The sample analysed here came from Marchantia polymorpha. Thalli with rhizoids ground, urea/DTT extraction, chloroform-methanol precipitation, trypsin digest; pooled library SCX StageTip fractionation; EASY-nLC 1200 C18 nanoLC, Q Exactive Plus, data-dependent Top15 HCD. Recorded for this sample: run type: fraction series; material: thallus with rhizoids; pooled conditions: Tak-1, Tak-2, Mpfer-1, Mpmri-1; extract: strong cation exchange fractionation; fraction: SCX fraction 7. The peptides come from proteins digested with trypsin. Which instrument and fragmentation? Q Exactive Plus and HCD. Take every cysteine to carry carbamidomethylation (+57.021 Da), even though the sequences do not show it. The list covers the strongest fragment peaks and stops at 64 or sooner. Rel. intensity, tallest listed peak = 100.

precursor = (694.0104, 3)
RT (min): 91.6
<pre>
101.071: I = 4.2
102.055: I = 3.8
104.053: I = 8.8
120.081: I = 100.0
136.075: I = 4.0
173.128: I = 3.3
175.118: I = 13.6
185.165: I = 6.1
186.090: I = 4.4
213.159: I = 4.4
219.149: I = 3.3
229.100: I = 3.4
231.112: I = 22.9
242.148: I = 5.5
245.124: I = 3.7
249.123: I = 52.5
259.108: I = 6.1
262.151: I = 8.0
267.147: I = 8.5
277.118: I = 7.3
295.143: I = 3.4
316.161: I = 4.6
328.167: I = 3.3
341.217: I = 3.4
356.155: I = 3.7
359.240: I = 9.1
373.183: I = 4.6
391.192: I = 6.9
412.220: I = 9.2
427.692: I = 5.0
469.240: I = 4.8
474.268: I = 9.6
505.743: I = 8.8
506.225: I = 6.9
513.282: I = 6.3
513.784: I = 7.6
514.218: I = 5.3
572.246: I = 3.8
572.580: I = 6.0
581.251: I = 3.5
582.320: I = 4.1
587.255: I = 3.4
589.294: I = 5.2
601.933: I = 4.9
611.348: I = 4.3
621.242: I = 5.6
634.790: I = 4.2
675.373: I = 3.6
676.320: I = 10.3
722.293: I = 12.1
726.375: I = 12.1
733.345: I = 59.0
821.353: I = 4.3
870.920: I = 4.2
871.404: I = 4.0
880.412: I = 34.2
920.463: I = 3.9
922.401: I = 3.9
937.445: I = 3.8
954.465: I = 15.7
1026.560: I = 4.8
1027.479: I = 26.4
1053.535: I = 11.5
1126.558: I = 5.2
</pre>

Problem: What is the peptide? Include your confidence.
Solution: VLQGNVDPMVFFGSDDAIR (confidence 99%)

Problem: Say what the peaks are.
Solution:
ion	m/z
imm F	120.081
y7	733.345
y8	880.412
y9	1027.479
b9	954.465
y1	175.118
b7	726.375
b10	1053.535
y6	676.320
y4	474.268
y3	359.240
imm M	104.053
int(FF-CO)	267.147
a2	185.165
int(LQ)	242.148
y10	1126.558
y5	589.294
b2	213.159
b6	611.348
imm Q	101.071
b9-NH3	937.445
b3	341.217
int(FF)	295.143
int(PM)	229.100
int(PMV)	328.167

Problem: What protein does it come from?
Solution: Uroporphyrinogen decarboxylase (AXG93_4170s1160, A0A176VNX3), residues 347 to 365.

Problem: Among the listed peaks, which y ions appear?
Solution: y1, y3, y4, y5, y6, y7, y8, y9 and y10.